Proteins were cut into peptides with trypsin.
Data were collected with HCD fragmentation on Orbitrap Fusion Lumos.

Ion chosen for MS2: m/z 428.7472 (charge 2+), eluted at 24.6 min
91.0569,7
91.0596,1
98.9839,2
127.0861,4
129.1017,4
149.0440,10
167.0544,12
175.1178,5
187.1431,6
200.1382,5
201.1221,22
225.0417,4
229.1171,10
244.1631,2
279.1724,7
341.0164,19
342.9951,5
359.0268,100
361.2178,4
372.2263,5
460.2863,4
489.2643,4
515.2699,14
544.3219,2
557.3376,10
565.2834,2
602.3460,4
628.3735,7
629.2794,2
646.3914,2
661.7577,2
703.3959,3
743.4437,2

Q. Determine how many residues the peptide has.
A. Its length is 8 residues.

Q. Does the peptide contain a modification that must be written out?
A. No, there is none to report.

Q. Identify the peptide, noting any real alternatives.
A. DIAPVVSR
Probability: 99%
Also possible: -

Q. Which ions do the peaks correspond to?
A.
  175.1178 y1
  201.1221 a2
  229.1171 b2
  279.1724 y5++
  361.2178 y3
  460.2863 y4
  557.3376 y5
  628.3735 y6

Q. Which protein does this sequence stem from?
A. Spore protein YkvP/CgeB glycosyl transferase-like domain-containing protein (MSMEI_5810, I7FTP4), residues 30 to 37.

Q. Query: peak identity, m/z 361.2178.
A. At m/z 361.2178: y3, corresponding to the last 3 residues (VSR), charge 1+.

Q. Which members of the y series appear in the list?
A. y1, y3, y4, y5 and y6.

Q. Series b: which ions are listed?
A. b2.